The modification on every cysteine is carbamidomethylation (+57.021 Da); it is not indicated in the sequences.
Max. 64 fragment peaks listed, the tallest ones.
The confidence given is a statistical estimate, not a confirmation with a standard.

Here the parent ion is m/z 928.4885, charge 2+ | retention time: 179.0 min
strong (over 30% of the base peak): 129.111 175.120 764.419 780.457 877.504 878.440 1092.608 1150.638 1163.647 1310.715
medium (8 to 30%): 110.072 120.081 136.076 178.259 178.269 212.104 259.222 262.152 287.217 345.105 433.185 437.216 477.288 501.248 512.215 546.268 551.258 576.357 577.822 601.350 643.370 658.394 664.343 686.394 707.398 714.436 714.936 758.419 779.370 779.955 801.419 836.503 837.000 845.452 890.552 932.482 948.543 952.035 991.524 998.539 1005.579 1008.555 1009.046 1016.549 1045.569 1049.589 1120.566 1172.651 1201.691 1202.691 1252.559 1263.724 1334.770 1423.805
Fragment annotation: [(175.120, "y(1) +R"), (890.552, "y(8)"), (1005.579, "y(9) +D"), (1092.608, "y(10) +S"), (1163.647, "y(11) +A"), (1310.715, "y(12) +F"), (1423.805, "y(13) +I"), (433.185, "b(4)"), (546.268, "b(5) +I"), (120.081, "Imm-F")]
Suggested sequence: GFNNIFASDFVVVSLAR, 0.90
Chemical formula: C86H130N22O24
Theoretical neutral mass: 1854.9628 Da
Mass error: -0.2 ppm
Matched intensity: 22%
Cleavages seen: 7 of 16
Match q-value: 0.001
Protein match: Large ribosomal subunit protein uL15 (rplO, Q2K9J7)
Position in protein: 64-80
Order not shown by the fragments: G1-N4, F10-A16

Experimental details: This sample is of Rhizobium etli CFN 42 origin. Sample conditions: strain: CFN42; material: free-living cells; setting: free-living culture; time: 6 h growth; medium: minimal medium with ammonium chloride and succinate. Cleavage enzyme: trypsin. Instrument: LTQ, HCD.